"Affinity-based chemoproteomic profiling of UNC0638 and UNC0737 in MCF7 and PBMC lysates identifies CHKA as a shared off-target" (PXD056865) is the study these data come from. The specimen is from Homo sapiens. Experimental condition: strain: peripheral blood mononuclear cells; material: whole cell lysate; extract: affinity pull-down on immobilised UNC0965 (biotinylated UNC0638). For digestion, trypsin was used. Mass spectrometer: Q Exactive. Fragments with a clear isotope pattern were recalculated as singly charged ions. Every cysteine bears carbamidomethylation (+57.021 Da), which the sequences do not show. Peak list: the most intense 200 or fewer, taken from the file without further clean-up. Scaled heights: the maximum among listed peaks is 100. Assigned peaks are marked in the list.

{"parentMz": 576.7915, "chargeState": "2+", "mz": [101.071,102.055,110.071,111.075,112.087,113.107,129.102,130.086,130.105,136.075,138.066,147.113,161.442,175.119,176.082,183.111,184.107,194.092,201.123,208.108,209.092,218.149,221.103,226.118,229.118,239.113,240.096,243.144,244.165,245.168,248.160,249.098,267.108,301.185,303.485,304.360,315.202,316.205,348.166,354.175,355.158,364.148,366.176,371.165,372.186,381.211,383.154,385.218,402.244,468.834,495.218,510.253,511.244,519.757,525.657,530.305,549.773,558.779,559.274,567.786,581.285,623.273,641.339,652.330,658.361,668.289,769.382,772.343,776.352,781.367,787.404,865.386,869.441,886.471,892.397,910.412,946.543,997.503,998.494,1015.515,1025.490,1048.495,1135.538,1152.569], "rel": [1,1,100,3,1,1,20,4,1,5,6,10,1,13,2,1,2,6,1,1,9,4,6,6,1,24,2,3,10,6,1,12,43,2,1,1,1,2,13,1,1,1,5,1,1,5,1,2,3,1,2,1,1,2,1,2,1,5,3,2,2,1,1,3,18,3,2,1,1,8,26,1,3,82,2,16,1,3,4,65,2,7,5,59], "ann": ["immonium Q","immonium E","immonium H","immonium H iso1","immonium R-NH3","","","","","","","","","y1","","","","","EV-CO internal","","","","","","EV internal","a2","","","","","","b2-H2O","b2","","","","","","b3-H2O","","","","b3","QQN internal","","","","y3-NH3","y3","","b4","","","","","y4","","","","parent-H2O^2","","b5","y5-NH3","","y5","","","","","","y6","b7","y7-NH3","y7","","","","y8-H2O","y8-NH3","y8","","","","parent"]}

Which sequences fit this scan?
HEVEQQNIR
Chance of being right: 0.99

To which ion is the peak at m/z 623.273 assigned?
Peak m/z 623.273 -> b5: the first 5 residues (HEVEQ), charge 1+.

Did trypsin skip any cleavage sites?
None present.

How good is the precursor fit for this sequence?
theoretical_mz=576.7914; error=+0.1 ppm.